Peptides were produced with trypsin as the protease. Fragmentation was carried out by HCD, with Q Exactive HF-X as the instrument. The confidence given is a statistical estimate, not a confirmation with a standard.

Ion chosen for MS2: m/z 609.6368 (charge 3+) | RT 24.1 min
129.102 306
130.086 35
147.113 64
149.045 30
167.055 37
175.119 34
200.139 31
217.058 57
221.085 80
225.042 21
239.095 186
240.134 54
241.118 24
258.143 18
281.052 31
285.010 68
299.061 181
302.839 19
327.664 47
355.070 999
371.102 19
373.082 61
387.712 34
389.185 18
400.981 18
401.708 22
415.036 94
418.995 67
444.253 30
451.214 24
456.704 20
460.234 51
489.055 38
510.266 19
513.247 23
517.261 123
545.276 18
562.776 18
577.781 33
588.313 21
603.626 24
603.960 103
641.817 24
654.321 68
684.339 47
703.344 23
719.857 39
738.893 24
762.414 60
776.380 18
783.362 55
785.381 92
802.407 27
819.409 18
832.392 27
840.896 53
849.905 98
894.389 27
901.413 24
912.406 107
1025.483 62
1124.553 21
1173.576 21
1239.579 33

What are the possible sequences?
* KEMAKDVIEEHGPSEK, 0.99

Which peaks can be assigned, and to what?
y1 147.113 | y4 460.234 | y5 517.261 | y6 654.321 | y6++ 327.664 | y7 783.362 | y8 912.406 | y8++ 456.704 | y9 1025.483 | y9++ 513.247 | y10 1124.553 | y10++ 562.776 | y11 1239.579 | y13++ 719.857 | y14++ 785.381 | y15++ 849.905 | b2 258.143 | b3 389.185 | b5 588.313 | b6 703.344 | b7 802.407 | b7++ 401.708 | b10 1173.576 | b12++ 684.339 | b14++ 776.380 | b15++ 840.896 | y1-H2O 129.102 | y1-NH3 130.086 | y8-H2O 894.389 | b2-H2O 240.134 | b2-NH3 241.118 | b15-NH3++ 832.392 | prec-H2O+++ 603.626 | prec-NH3+++ 603.960

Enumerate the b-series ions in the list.
b2, b3, b5, b6, b7, b10, b12, b14 and b15.

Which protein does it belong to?
RNA-binding protein FXR1 (Fxr1, Q61584), residues 619 to 634.